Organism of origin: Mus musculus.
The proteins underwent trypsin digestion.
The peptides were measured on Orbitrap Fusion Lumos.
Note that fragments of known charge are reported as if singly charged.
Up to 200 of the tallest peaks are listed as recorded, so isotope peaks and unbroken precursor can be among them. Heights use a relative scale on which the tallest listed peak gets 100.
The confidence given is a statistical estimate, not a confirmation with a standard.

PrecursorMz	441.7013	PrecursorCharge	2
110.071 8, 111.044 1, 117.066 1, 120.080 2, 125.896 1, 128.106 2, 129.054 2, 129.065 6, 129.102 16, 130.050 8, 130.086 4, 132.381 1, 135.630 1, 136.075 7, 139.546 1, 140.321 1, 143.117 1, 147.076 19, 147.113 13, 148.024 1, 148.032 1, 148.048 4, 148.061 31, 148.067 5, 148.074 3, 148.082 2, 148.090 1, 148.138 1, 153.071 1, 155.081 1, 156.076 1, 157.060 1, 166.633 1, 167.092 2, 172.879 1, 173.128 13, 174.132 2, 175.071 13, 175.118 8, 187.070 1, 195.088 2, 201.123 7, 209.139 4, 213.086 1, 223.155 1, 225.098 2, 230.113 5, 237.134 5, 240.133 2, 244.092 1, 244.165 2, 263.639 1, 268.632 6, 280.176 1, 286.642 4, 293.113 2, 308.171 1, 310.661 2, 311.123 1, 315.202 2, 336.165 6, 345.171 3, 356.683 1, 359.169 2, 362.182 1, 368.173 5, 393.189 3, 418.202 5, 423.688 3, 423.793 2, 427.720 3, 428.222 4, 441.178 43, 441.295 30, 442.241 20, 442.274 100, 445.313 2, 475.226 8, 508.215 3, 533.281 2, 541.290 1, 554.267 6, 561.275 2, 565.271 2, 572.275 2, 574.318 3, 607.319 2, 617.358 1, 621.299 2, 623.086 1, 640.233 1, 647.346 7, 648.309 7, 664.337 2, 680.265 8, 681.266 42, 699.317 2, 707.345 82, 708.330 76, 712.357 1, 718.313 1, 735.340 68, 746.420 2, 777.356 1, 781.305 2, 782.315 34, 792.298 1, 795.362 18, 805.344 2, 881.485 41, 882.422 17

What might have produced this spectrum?
1. SSSRGPYE, 0.99

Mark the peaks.
130.050 y1-H2O, 136.075 immonium Y, 147.076 a2, 148.061 y1, 157.060 b2-H2O, 175.071 b2, 244.092 b3-H2O, 286.642 b6^2+, 293.113 y2-H2O, 311.123 y2, 359.169 b7-H2O^2+, 368.173 b7^2+, 418.202 b4, 475.226 b5, 554.267 b6-H2O, 572.275 b6, 621.299 y5, 707.345 a7, 708.330 y6, 718.313 b7-NH3, 735.340 b7, 777.356 y7-H2O, 795.362 y7

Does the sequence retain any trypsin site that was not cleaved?
The count is 1, after R4.

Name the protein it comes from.
Hornerin (HRNR, Q86YZ3, Homo sapiens), residues 568 to 575.